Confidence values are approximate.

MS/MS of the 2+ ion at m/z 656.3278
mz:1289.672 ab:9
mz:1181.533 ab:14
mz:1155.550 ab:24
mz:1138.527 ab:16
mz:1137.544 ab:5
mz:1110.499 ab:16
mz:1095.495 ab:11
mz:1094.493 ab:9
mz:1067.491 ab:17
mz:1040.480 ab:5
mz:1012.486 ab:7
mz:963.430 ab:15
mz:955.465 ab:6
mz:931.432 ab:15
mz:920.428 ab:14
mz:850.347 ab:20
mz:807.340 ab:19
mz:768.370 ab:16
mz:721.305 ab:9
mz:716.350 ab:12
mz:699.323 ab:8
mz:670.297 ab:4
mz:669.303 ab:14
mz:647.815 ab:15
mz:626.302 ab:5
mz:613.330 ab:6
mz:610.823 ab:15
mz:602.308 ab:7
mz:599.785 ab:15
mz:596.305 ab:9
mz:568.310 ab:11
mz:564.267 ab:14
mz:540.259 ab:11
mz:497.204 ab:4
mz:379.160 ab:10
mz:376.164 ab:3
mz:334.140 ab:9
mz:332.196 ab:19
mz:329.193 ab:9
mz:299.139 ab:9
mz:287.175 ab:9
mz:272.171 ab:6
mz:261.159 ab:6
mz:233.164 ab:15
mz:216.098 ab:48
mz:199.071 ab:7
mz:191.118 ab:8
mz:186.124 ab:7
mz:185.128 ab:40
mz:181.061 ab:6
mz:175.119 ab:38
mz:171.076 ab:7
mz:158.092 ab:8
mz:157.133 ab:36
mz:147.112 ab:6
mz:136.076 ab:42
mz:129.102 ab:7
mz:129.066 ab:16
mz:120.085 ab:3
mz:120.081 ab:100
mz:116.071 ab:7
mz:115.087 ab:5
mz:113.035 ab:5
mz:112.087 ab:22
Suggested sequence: LAFIENLC[Carbamidomethyl]GPR, carrying a sodium ion in place of a proton (+21.982 Da) at an undetermined site
Probability correct: 90%
Ions assigned: [(175.119, "y(1) +R"), (272.171, "y(2) +P"), (329.193, "y(3) +G"), (602.308, "y(5) +LC[Carbamidomethyl]"), (716.350, "y(6) +N"), (564.267, "y(9)++ +FIE[Cation:Na]"), (599.785, "y(10)++ +A"), (185.128, "b(2) +LA"), (332.196, "b(3) +F"), (596.305, "b(5) +IE[Cation:Na]"), (1040.480, "b(9)"), (1137.544, "b(10) +P"), (158.092, "y(1)-NH3"), (699.323, "y(6)-NH3"), (850.347, "y(7)-NH3"), (963.430, "y(8)-NH3"), (1110.499, "y(9)-NH3"), (1181.533, "y(10)-NH3"), (157.133, "a(2)"), (568.310, "a(5)"), (1012.486, "a(9)"), (647.815, "prec-NH3++"), (233.164, "int FI-CO"), (261.159, "int FI"), (379.160, "int IE[Cation:Na]N"), (112.087, "imm R-NH3"), (120.081, "imm F")]

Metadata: The origin of the sample is Mus musculus. Sample conditions: strain: CD1; material: plasma; extract: heparin-bound fraction; health: normal pancreas. Digested with trypsin. These spectra were measured on Q Exactive.